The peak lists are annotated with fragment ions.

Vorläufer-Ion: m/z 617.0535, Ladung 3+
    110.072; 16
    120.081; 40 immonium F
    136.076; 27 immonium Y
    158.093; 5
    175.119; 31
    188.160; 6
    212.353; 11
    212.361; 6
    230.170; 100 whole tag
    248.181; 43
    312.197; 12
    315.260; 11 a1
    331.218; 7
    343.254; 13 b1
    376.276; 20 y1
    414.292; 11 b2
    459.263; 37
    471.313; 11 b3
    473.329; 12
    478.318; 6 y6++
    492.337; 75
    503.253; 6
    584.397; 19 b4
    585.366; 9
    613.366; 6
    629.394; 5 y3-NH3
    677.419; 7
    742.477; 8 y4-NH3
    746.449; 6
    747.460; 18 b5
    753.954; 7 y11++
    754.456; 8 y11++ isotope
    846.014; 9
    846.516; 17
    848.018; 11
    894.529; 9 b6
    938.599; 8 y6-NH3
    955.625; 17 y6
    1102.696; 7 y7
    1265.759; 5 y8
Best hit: (tmt)-IAGIYFPVLNRK(tmt)
Conf.: 99%
Modifications: a TMT 6/10/11-plex tag on the N-terminus and a TMT 6/10/11-plex tag on K12
Formula: C83[13C]8H147N19[15N]2O19
Theoretical neutral mass: 1848.1391 Da
Share of listed intensity explained: 51%
Species: Synechococcus elongatus
Precursor neutral mass: 1848.139 Da
Stretches of unproven order: P7-R11

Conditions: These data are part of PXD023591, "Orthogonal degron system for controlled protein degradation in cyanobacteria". Derived from Synechococcus elongatus PCC 7942 = FACHB-805. Sample details: strain: PCC 7942; method: TMT labelling, nanoLC-MS/MS Q Exactive HF-X, HCD DDA; mixed conditions: uninduced, 2 h induced, 4 h induced degron system (3 replicates each). Digestion of the proteins employed trypsin.